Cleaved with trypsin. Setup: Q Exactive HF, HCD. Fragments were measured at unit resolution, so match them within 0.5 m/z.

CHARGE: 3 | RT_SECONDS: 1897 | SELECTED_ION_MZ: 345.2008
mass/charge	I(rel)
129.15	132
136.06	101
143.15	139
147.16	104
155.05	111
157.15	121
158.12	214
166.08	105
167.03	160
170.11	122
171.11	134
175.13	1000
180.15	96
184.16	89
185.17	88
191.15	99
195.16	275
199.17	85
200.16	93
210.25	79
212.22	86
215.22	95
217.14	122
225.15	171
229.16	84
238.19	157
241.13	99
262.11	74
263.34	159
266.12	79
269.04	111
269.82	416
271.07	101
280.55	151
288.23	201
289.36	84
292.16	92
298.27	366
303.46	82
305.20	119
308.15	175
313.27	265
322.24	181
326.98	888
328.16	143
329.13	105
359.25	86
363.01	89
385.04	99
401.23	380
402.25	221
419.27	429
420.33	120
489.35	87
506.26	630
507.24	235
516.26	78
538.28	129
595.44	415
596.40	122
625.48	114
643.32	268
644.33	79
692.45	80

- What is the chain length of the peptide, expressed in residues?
  Number of residues: 9.

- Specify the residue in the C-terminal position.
  Arginine, written R.

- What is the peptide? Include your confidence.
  {"NNLPGHLLR": "99%"}

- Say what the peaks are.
  175.13 -> y1 | 288.23 -> y2 | 401.23 -> y3 | 538.28 -> y4 | 269.82 -> y4^2+ | 595.44 -> y5 | 298.27 -> y5^2+ | 692.45 -> y6 | 229.16 -> b2 | 157.15 -> y1-H2O | 596.40 -> y5 iso1

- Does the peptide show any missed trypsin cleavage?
  Zero.

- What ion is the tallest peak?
  The peak at m/z 175.13 belongs to y1, i.e. the last residue (R), charge 1+.

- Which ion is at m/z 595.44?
  The signal at m/z 595.44 is annotated y5: the last 5 residues (GHLLR), charge 1+.